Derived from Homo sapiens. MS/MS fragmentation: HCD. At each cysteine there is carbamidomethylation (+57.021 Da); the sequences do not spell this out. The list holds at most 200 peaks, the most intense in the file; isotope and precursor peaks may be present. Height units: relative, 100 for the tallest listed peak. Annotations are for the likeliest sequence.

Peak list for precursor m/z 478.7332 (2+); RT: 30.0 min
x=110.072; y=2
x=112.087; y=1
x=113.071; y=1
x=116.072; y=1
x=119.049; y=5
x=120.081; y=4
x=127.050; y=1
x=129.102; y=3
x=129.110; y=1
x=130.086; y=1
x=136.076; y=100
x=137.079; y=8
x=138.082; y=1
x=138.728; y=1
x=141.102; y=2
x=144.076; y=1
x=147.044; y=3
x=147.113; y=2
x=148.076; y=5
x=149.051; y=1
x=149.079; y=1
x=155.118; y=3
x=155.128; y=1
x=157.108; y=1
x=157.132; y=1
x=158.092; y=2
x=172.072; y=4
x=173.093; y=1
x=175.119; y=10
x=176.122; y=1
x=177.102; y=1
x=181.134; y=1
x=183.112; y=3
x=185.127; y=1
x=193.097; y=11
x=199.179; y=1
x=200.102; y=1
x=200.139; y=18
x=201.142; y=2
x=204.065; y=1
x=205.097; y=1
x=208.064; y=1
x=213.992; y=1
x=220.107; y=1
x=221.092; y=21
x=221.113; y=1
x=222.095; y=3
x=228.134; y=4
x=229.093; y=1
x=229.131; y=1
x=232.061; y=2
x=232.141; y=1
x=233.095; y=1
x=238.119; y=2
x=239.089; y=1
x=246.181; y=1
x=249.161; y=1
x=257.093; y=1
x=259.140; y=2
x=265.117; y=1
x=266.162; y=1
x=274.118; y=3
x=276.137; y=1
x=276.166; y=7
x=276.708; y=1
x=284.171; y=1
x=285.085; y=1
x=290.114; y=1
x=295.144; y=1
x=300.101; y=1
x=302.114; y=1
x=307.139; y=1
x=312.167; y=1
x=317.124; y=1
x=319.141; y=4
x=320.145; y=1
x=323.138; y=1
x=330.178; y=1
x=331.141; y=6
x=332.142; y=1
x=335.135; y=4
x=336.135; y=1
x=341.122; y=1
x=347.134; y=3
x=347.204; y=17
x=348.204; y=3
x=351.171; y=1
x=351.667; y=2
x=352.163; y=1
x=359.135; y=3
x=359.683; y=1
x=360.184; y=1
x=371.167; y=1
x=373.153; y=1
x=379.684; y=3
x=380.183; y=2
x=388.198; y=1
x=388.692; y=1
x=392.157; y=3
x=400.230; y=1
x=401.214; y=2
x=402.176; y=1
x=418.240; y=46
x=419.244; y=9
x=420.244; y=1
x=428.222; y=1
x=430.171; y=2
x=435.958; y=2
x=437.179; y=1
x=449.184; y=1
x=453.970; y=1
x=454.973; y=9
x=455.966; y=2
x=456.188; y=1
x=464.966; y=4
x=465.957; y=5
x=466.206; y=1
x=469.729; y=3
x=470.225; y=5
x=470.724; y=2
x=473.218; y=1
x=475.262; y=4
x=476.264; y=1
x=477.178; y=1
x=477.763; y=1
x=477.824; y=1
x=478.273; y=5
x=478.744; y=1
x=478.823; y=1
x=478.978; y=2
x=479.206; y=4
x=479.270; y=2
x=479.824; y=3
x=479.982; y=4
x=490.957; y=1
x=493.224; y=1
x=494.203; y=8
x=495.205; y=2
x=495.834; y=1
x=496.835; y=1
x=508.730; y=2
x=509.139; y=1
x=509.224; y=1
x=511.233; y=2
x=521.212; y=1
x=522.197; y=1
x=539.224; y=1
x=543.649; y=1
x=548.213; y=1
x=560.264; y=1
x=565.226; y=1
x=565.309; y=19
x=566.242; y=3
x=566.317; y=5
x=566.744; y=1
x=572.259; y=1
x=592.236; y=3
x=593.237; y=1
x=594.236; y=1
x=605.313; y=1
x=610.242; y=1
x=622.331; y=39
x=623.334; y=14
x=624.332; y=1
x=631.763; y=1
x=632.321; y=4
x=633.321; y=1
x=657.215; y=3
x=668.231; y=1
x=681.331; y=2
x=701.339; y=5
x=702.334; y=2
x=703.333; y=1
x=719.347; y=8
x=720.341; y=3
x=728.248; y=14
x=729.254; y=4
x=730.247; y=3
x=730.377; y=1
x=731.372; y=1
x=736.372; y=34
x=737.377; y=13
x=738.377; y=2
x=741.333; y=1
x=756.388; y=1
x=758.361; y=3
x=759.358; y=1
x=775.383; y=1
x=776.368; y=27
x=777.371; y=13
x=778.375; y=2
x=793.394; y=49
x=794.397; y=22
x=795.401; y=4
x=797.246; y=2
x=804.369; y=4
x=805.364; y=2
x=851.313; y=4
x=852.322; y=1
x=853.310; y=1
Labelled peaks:
mz,ion
175.119,y1 +R
276.166,y2 +T
347.204,y3 +A
418.240,y4 +A
565.309,y5 +F
622.331,y6 +G
736.372,y7 +N
793.394,y8 +G
221.092,b2 +YG
335.135,b3 +N
392.157,b4 +G
539.224,b5 +F
157.108,y1-H2O
158.092,y1-NH3
259.140,y2-NH3
330.178,y3-NH3
400.230,y4-H2O
401.214,y4-NH3
719.347,y7-NH3
359.683,y7-H2O++
775.383,y8-H2O
776.368,y8-NH3
388.198,y8-H2O++
388.692,y8-NH3++
317.124,b3-H2O
521.212,b5-H2O
522.197,b5-NH3
193.097,a2
307.139,a3
511.233,a5
469.729,precursor-H2O++
144.076,int(GN-CO)
172.072,int(GN)
173.093,int(AT)
177.102,int(GF-CO)
205.097,int(GF)
229.093,int(GNG)
319.141,int(NGF)
112.087,imm(R-NH3)
120.081,imm(F)
136.076,imm(Y)
137.079,imm(Y) 13C
138.082,imm(Y) 13C2
176.122,y1 13C
222.095,b2 13C
320.145,int(NGF) 13C
336.135,b3 13C
348.204,y3 13C
419.244,y4 13C
420.244,y4 13C2
566.317,y5 13C
623.334,y6 13C
624.332,y6 13C2
737.377,y7 13C
738.377,y7 13C2
777.371,y8-NH3 13C
778.375,y8-NH3 13C2
794.397,y8 13C
795.401,y8 13C2
Ranked matches:
#1 YGNGFAATR | 99%
Chemical formula: C42H61N13O13
Monoisotopic mass: 955.4512 Da
Cleavages seen: 8 of 8
Protein: Gastrokine-1 (GKN1, Q9NS71)
Organism: Homo sapiens